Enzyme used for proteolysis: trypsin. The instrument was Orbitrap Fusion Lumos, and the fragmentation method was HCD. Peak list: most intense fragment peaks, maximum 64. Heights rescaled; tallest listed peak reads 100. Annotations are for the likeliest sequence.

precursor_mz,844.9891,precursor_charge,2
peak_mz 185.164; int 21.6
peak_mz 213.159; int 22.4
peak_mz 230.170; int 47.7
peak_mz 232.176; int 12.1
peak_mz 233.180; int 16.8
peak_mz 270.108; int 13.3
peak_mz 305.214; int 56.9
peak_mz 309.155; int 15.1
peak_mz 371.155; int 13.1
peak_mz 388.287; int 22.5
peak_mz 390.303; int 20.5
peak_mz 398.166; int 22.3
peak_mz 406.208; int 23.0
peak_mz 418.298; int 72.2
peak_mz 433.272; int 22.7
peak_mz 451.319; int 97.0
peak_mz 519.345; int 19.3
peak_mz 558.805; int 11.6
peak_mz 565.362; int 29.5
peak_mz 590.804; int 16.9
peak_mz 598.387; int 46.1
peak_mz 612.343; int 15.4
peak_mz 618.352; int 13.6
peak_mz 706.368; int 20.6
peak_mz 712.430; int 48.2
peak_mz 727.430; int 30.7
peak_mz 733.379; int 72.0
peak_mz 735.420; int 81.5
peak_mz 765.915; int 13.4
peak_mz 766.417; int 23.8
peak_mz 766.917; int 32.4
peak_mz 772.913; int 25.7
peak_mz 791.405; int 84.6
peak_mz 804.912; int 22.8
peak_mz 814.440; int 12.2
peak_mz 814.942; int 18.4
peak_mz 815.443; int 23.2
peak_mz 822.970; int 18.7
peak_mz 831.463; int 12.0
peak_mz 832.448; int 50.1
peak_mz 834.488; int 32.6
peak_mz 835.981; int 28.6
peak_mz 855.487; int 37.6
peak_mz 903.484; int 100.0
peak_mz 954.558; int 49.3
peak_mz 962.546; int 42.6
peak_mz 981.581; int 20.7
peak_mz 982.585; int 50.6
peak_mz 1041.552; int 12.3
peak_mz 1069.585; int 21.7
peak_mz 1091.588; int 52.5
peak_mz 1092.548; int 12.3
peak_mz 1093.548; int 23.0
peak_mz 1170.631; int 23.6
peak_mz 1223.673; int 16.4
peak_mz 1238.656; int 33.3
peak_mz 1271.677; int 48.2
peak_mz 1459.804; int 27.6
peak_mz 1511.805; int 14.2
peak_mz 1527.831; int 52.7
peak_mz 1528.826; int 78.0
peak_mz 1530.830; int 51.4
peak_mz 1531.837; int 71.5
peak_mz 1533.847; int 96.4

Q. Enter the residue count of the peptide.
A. 9 amino acid residues.

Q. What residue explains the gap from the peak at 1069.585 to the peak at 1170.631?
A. Observed difference: 101.046. Matching residue: threonine (T). Residue mass: 101.048.

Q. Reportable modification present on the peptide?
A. Modified: yes (a TMTpro tag on the N-terminus and a TMTpro tag on K9).

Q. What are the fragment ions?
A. [(305.214, "tag ion"), (390.303, "a1"), (418.298, "b1"), (451.319, "y1"), (519.345, "b2"), (598.387, "y2"), (727.430, "y3"), (735.420, "b4"), (834.488, "b5"), (835.981, "p-H2O(2+)"), (855.487, "y4"), (954.558, "y5"), (962.546, "b6"), (1069.585, "y6"), (1091.588, "b7"), (1170.631, "y7"), (1238.656, "b8"), (1271.677, "y8")]

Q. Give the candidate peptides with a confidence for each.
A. [TMTpro]-LTTDVQEFK[TMTpro]
Estimated confidence: confident
Likely interfering peptide: [TMTpro]-QGQDVAPPPNPGDQIFNK[TMTpro] (3+, m/z 844.12): y2 565.362, b3 618.352, y3 712.430, b4 733.379, b5 832.448, b6 903.484, y11 1530.830